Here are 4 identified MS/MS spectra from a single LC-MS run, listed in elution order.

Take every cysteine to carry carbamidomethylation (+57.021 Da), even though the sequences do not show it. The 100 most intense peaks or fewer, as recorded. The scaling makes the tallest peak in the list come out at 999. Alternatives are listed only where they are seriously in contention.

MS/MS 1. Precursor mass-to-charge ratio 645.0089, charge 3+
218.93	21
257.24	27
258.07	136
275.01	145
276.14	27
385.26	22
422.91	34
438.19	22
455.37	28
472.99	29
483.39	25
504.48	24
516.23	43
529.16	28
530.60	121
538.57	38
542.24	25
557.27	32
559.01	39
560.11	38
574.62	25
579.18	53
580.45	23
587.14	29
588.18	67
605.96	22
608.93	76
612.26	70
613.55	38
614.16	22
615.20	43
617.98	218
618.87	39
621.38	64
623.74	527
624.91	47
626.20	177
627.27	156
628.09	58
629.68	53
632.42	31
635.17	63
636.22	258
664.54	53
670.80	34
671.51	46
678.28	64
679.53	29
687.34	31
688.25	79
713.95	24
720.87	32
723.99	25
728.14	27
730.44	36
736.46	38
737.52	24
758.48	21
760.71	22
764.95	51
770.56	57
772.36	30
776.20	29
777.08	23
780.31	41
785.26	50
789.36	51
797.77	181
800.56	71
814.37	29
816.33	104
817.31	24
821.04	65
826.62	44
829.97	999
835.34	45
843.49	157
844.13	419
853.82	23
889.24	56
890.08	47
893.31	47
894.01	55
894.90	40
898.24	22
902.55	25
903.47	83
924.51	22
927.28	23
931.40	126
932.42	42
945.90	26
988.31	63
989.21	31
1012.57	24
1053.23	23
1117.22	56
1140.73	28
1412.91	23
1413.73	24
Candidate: M[+15.9949]VSANKELVEKQVADQK
P(correct): 0.99
Lower-ranked matches: none
Molecular formula: C81H141N23O29S
Calculated monoisotopic mass: 1931.9986 Da
Intensity explained: 38%
Order not shown by the fragments: M1-V2, S3-A4, N5-E7, Q12-D15, Q16-K17
Marked peaks: [(258.07, "y2-17"), (275.01, "y2"), (623.74, "b11^2+"), (688.25, "y6"), (764.95, "y13^2+"), (776.20, "b7"), (816.33, "y7"), (817.31, "y7 iso1"), (829.97, "b15^2+"), (844.13, "y15^2+"), (889.24, "b8"), (988.31, "b9"), (989.21, "b9 iso1")]

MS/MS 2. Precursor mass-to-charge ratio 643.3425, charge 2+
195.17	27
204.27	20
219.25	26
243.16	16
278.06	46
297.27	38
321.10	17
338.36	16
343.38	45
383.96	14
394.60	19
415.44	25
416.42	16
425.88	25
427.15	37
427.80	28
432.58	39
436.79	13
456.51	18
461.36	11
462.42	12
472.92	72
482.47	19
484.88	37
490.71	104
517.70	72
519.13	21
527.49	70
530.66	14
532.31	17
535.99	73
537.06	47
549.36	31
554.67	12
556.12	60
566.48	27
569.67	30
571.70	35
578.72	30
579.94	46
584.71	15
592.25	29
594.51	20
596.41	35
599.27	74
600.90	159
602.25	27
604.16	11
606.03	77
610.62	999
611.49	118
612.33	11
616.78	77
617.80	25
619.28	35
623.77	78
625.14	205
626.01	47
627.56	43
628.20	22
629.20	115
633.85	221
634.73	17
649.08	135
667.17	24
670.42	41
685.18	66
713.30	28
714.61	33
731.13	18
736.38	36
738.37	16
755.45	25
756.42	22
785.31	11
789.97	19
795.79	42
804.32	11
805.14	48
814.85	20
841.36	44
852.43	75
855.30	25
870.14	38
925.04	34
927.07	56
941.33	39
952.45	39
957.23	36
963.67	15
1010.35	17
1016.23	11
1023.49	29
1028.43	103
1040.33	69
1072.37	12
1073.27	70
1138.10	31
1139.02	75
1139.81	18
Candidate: GAEGGEALANAVVK
P(correct): 0.90
Lower-ranked matches: none
Molecular formula: C54H92N16O20
Calculated monoisotopic mass: 1284.6674 Da
Intensity explained: 14%
Order not shown by the fragments: G1-E3, G4-L8, A9-N10, V13-K14
Marked peaks: [(600.90, "y6"), (633.85, "precursor-18^2+"), (667.17, "b8-18"), (685.18, "b8"), (870.14, "b10"), (941.33, "b11"), (1028.43, "y11"), (1040.33, "b12")]

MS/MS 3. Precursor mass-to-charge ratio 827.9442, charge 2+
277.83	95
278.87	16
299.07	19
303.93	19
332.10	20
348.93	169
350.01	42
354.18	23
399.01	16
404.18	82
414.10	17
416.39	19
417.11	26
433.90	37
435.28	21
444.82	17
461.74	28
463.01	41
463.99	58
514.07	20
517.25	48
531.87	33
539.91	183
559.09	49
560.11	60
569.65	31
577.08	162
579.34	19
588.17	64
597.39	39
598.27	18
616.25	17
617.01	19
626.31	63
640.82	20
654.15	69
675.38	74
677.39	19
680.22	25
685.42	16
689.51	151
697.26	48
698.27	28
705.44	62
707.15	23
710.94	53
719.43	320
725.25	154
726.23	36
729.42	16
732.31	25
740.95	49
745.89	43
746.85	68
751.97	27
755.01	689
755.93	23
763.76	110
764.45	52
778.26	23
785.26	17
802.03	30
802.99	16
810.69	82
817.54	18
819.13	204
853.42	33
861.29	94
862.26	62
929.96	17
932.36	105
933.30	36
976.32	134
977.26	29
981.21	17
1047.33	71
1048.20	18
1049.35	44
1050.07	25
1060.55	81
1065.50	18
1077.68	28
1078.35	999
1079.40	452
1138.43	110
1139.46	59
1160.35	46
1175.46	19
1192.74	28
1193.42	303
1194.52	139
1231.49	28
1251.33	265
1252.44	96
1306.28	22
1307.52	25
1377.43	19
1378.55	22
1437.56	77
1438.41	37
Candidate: YNAIDPQKHALWAK
P(correct): 0.99
Lower-ranked matches: none
Molecular formula: C77H115N21O20
Calculated monoisotopic mass: 1653.8627 Da
Intensity explained: 64%
Order not shown by the fragments: Y1-N2, P6-Q7
Marked peaks: [(277.83, "b2"), (348.93, "b3"), (350.01, "b3 iso1"), (404.18, "y3"), (517.25, "y4"), (539.91, "y9^2+"), (559.09, "b5-18"), (560.11, "b5-17"), (577.08, "b5"), (588.17, "y5"), (689.51, "y12^2+"), (707.15, "y6-18"), (719.43, "b12^2+"), (725.25, "y6"), (726.23, "y6 iso1"), (755.01, "b13^2+"), (853.42, "y7"), (1049.35, "b9-18"), (1078.35, "y9"), (1079.40, "y9 iso1"), (1138.43, "b10"), (1139.46, "b10 iso1"), (1193.42, "y10"), (1194.52, "y10 iso1"), (1251.33, "b11"), (1252.44, "b11 iso1"), (1437.56, "b12"), (1438.41, "b12 iso1")]

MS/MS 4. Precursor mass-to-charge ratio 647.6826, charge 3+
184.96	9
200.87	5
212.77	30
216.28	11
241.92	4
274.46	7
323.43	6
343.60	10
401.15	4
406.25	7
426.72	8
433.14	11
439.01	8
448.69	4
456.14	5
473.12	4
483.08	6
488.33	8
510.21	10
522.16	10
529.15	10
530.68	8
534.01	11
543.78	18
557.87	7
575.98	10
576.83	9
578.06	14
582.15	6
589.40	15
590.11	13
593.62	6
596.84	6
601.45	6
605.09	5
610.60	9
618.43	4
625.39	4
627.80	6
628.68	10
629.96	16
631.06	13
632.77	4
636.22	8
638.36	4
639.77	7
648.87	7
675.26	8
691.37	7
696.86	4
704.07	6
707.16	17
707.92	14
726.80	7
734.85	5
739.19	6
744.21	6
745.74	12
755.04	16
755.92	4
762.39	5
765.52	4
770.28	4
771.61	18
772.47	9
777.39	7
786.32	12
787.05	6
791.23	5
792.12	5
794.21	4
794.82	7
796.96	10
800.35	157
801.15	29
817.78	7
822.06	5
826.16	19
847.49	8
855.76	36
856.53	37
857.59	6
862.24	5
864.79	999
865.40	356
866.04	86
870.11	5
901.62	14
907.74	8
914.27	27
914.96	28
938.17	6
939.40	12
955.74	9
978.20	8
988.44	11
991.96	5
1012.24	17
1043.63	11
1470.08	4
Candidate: IVEGEEGALEKYLSYLK
P(correct): 0.90
Lower-ranked matches: none
Molecular formula: C89H141N19O29
Calculated monoisotopic mass: 1940.0143 Da
Intensity explained: 50%
Order not shown by the fragments: G4-K17
Marked peaks: [(212.77, "b2"), (800.35, "y14^2+"), (855.76, "y15-18^2+"), (864.79, "y15^2+"), (914.96, "y16^2+")]

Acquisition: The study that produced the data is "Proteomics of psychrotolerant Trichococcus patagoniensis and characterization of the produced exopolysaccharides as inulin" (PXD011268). Species: Trichococcus patagoniensis. The sample: strain: DSM 18806T; material: cells; treatment: growth at 30 °C; extract: French press lysate, in-gel tryptic digest; fraction: gel slice a. Digestion: trypsin. MS/MS on LTQ Orbitrap, fragmentation by CID. Fragment masses are of low resolution, good to about 0.5 m/z.